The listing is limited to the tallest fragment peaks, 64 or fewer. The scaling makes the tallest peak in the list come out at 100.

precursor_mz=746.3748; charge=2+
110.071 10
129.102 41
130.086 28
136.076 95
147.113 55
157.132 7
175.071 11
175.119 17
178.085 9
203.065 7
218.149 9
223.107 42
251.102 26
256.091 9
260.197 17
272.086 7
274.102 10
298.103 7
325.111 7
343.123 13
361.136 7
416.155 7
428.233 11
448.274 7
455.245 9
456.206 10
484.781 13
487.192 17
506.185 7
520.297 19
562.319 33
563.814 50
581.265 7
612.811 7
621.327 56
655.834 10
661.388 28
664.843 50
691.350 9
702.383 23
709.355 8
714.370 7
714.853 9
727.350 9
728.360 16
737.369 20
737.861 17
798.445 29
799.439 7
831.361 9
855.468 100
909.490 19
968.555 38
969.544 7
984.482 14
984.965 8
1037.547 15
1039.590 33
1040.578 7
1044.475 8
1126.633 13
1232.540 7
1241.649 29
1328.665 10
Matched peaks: 110.071 is immonium H, 129.102 is y1-H2O, 130.086 is y1-NH3, 136.076 is immonium Y, 147.113 is y1, 175.071 is internal SN[Deamidated]-CO, 203.065 is internal SN[Deamidated], 223.107 is a2, 251.102 is b2, 256.091 is internal N[Deamidated]SA-H2O, 260.197 is y2, 274.102 is internal N[Deamidated]SA, 361.136 is internal SN[Deamidated]SA, 428.233 is y8++, 448.274 is y4, 484.781 is y9++, 506.185 is b5-H2O, 520.297 is y10++, 562.319 is y5, 563.814 is y11++, 612.811 is y12-NH3++, 621.327 is y12++, 655.834 is y13-H2O++, 661.388 is y6, 664.843 is y13++, 737.369 is prec-H2O++, 737.861 is prec-NH3++, 798.445 is y7, 831.361 is b8, 855.468 is y8, 968.555 is y9, 1039.590 is y10, 1044.475 is b10, 1241.649 is y12
Proposed sequence: YSN[Deamidated]SALGHVNSTIK (confident, 99%)
Elemental formula: C64H102N18O23
Calculated mass: 1490.7365 Da
Bond coverage: 12 of 13
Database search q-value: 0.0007
Precursor neutral mass: 1490.735 Da

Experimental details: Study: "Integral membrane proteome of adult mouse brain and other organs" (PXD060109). organism=Mus musculus. Digest: trypsin.